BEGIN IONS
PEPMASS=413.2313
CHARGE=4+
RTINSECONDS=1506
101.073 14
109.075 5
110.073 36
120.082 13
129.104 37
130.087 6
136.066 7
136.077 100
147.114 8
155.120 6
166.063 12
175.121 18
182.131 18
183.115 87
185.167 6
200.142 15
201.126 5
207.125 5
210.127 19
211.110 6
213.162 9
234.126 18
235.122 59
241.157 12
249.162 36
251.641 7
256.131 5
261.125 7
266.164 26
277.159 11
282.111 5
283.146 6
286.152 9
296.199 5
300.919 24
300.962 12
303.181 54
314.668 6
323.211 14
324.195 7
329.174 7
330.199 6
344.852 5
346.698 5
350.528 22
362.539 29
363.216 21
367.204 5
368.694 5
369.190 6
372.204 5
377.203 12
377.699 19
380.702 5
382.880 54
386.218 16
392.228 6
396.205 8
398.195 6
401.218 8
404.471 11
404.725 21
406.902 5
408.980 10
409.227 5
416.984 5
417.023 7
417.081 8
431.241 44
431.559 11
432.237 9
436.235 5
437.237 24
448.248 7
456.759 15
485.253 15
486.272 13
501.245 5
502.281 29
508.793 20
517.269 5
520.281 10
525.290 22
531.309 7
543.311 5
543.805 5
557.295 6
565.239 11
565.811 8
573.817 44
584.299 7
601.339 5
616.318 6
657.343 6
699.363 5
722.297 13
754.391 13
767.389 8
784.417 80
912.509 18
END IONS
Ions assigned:
- 175.121: y1 +R
- 303.181: y2 +Q
- 431.241: y3 +Q
- 502.281: y4 +A
- 251.641: y4++
- 616.318: y5 +N
- 784.417: y7 +PA
- 912.509: y8 +K
- 456.759: y8++
- 525.290: y9++ +H
- 350.528: y9+++
- 573.817: y10++ +P
- 382.880: y10+++
- 437.237: y11+++ +Y
- 601.339: b5
- 286.152: y2-NH3
- 485.253: y4-NH3
- 767.389: y7-NH3
- 448.248: y8-NH3++
- 210.127: b2-H2O
- 211.110: b2-NH3
- 323.211: b3-H2O
- 324.195: b3-NH3
- 486.272: b4-H2O
- 508.793: b9-H2O++
- 565.811: b10-H2O++
- 101.073: a1
- 200.142: a2
- 408.980: precursor-NH3++++
- 185.167: VI-CO internal
- 207.125: PH-CO internal
- 213.162: VI internal
- 235.122: PH internal
- 249.162: IY-CO internal
- 261.125: YP internal
- 266.164: HK internal
- 277.159: IY internal
- 363.216: PHK internal
- 531.309: PHKPA internal
- 110.073: immonium H
- 136.077: immonium Y
- 409.227: precursor-NH3++++ 13C
Call: QVIYPHKPANAQQR, probability 0.99
Precursor mass error: +9.9 ppm
Bonds covered: 10 of 13
Order taken from the database: Q1-I3, P8-A9

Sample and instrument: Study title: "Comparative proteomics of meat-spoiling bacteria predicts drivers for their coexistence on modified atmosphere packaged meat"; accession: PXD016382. Sample conditions: material: bacterial cells; medium: meat simulation medium; time: exponential growth phase. Proteolysis: trypsin. Instrument used: Q Exactive HF-X. Fragmentation used: HCD.